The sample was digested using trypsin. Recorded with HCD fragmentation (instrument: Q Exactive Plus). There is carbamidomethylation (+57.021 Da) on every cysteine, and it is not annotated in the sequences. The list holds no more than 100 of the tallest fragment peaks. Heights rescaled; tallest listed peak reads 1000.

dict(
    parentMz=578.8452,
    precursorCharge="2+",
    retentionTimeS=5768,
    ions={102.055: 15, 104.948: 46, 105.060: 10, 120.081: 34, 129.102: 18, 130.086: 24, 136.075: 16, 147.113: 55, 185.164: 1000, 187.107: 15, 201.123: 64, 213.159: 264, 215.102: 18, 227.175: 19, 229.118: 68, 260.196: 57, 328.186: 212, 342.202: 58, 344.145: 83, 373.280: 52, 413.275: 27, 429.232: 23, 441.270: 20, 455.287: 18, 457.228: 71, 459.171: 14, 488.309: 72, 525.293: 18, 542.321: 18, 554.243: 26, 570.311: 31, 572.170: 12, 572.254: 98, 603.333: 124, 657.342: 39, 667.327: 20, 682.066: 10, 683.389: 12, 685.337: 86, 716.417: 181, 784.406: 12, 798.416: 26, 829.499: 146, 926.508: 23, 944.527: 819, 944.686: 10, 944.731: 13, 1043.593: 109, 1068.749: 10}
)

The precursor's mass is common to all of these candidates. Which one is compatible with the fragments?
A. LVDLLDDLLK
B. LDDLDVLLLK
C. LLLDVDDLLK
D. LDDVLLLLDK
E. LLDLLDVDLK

The answer is A.

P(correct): 99%
Matched peaks: 129.102 y1-H2O; 130.086 y1-NH3; 147.113 y1; 185.164 a2; 187.107 int(VD-CO); 201.123 int(DL-CO); 213.159 b2; 215.102 int(VD); 227.175 int(LL); 229.118 int(DL); 260.196 y2; 328.186 b3; 342.202 int(DLL); 344.145 int(LDD); 373.280 y3; 413.275 a4; 441.270 b4; 457.228 int(DLLD); 488.309 y4; 603.333 y5; 716.417 y6; 784.406 b7; 829.499 y7; 944.527 y8; 1043.593 y9